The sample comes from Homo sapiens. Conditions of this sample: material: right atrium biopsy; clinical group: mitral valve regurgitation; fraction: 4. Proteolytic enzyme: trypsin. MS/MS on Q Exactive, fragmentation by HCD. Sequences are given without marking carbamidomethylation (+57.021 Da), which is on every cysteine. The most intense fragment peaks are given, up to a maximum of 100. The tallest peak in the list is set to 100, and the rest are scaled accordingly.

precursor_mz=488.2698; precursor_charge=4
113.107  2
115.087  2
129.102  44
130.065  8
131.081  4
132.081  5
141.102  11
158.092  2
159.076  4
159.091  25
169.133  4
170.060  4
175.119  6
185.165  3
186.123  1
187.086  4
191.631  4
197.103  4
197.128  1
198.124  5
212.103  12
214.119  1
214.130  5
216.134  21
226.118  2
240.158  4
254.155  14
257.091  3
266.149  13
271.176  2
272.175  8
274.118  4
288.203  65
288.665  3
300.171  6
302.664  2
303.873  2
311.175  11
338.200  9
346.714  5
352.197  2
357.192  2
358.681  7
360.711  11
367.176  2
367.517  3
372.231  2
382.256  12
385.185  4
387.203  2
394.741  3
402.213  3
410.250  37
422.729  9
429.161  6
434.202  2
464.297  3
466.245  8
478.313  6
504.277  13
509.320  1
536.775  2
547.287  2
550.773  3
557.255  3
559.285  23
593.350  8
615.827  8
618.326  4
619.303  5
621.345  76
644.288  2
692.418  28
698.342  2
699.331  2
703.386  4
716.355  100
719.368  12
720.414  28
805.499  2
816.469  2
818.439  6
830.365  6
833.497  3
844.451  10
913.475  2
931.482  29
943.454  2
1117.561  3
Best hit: GRPVPNVLWSKPDTDLR, 99%
Modified residues: none | Molecular formula: C87H140N26O25 | Mass error: +0.9 ppm | Observed mass: 1949.050 Da
Peaks accounted for: y1 at 175.12, y2 at 288.20, y4 at 504.28, y5 at 619.30, y6 at 716.36, y6^2+ at 358.68, y7 at 844.45, y7^2+ at 422.73, y8 at 931.48, y8^2+ at 466.25, y9 at 1117.56, y9^2+ at 559.29, y10^2+ at 615.83, b2 at 214.13, b4 at 410.25, b5^2+ at 254.16, b6 at 621.35, b6^2+ at 311.18, b7 at 720.41, b7^2+ at 360.71, b8 at 833.50, y1-NH3 at 158.09, y2-NH3 at 271.18, y6-H2O at 698.34, y6-NH3 at 699.33, y8-H2O at 913.48, y9-NH3^2+ at 550.77, b2-NH3 at 197.10, b6-NH3^2+ at 302.66, b7-NH3 at 703.39, b7-NH3^2+ at 352.20, b8-NH3 at 816.47, a4 at 382.26, a6 at 593.35, a7 at 692.42, a8 at 805.50, int PV-CO at 169.13, int NV-CO at 186.12, int PV at 197.13, int SK-H2O at 198.12, int PN at 212.10, int NV at 214.12, int SK at 216.13, int LW-CO at 272.18, int WS at 274.12, int LW at 300.17, int LWS at 387.20, int WSK at 402.21, int PDTD at 429.16, imm W at 159.09